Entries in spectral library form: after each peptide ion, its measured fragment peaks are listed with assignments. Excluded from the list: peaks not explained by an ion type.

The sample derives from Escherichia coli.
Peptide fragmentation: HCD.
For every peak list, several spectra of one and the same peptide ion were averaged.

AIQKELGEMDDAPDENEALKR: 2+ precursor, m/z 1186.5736
> 175.120=441 "y1"
> 185.129=173 "b2"
> 257.161=156 "QK internal"
> 303.216=108 "y2"
> 313.189=329 "b3"
> 441.281=129 "b4"
> 487.335=183 "y4"
> 552.316=221 "b5-H2O"
> 570.328=507 "b5"
> 683.411=397 "b6"
> 730.420=151 "y6"
> 740.432=137 "b7"
> 859.467=416 "y7"
> 869.473=185 "b8"
> 1000.513=150 "b9"
> 1030.483=302 "y18++"
> 1071.551=628 "y9"
> 1086.005=221 "y19-NH3++"
> 1115.541=250 "b10"
> 1142.586=999 "y10"
> 1177.572=327 "prec-H2O++"
> 1178.074=556 "prec-NH3++"
> 1230.574=466 "b11"
> 1257.610=492 "y11"
> 1301.605=213 "b12"
> 1372.636=306 "y12"
> 1503.677=380 "y13"
> 1513.679=145 "b14"
> 1632.709=206 "y14"
> 1689.752=792 "y15"
> 1802.842=451 "y16"
> 1803.819=407 "y16 isotope"
> 1931.869=300 "y17"
Probability correct: 99%

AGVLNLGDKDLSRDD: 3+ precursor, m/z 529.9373
> 101.071=164 "a2"
> 129.066=194 "b2"
> 200.139=141 "a3"
> 492.202=184 "y4"
> 510.734=193 "y9++"
> 567.276=334 "y10++"
> 605.286=155 "y5"
> 615.784=147 "y11-NH3++"
> 624.297=632 "y11++"
> 680.838=999 "y12++"
> 720.317=181 "y6"
> 730.371=313 "y13++"
> 758.883=458 "y14++"
> 1020.458=308 "y9"
Probability correct: 99%

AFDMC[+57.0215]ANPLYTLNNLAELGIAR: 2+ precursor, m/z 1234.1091
> 175.119=201 "y1"
> 183.149=60 "PL-CO internal"
> 211.144=60 "PL internal"
> 232.075=46 "C[+57.0215]A internal"
> 242.150=50 "GIA internal"
> 246.156=110 "y2"
> 292.078=46 "MC[+57.0215] internal"
> 325.187=52 "NPL internal"
> 334.140=270 "b3"
> 346.118=108 "C[+57.0215]AN internal"
> 359.240=42 "y3"
> 407.105=51 "DMC[+57.0215] internal"
> 416.261=232 "y4"
> 465.181=39 "b4"
> 478.145=46 "DMC[+57.0215]A internal"
> 529.346=238 "y5"
> 625.211=62 "b5"
> 658.389=108 "y6"
> 696.247=79 "b6"
> 729.429=155 "y7"
> 772.433=197 "y14-NH3++"
> 793.264=95 "b7-NH3"
> 810.289=79 "b7"
> 842.507=72 "y8"
> 956.551=108 "y9"
> 1070.596=273 "y10"
> 1183.687=208 "y11"
> 1284.730=566 "y12"
> 1447.792=362 "y13"
> 1560.862=84 "y14"
> 1640.896=76 "y15-NH3"
> 1657.928=999 "y15"
> 1771.972=203 "y16"
> 1842.995=114 "y17"
Probability correct: 99%